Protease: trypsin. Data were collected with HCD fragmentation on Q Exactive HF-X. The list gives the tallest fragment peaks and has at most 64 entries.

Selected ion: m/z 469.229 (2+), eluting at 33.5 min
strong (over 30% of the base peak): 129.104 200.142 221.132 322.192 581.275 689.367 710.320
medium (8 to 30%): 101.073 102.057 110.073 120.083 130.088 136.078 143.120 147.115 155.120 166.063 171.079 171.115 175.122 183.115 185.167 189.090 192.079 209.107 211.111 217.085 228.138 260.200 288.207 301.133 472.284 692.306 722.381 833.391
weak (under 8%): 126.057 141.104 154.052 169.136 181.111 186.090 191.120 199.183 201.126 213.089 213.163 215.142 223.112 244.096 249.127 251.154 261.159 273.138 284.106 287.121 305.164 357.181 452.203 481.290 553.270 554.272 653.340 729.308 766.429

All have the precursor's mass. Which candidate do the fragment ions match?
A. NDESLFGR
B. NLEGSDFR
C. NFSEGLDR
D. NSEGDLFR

B.

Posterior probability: 0.95
Assigned peaks: y1 +R (175.122); y2 +F (322.192); y5 +GSD (581.275); y6 +E (710.320); b2 +NL (228.138); b3 +E (357.181); y2-NH3 (305.164); y6-H2O (692.306); b2-NH3 (211.111); a2 (200.142); E immonium (102.057); F immonium (120.083)